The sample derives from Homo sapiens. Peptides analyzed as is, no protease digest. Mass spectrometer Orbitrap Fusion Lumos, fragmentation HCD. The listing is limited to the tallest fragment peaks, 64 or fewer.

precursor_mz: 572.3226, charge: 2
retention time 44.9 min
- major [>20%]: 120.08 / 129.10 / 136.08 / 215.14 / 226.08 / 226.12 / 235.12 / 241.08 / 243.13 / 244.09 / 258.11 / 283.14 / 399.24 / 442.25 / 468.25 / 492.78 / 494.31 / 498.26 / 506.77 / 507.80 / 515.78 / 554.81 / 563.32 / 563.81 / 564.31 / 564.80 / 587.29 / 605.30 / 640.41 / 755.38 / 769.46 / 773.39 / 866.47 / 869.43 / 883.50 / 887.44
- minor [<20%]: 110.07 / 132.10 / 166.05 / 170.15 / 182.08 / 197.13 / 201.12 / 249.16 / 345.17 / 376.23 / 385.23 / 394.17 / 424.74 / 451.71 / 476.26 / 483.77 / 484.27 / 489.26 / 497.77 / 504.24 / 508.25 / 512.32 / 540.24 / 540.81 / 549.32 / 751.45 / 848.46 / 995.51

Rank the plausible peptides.
ELRIKENEL (almost certain)

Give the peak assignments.
ion	m/z
y1	132.10
y8++	507.80
b2	243.13
b3	399.24
b4	512.32
b5	640.41
b6	769.46
b6++	385.23
b7	883.50
b7++	442.25
b8++	506.77
b4-H2O	494.31
b6-H2O	751.45
b6-H2O++	376.23
b7-NH3	866.47
b8-NH3	995.51
b8-H2O++	497.77
b8-NH3++	498.26
a2	215.14
p-H2O++	563.32
p-NH3++	563.81
internal-EN-H2O	226.08
internal-EN	244.09

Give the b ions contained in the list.
b2, b3, b4, b5, b6, b7 and b8.

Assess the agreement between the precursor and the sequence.
From the calculated m/z, 572.3220, an error of +1.0 ppm follows.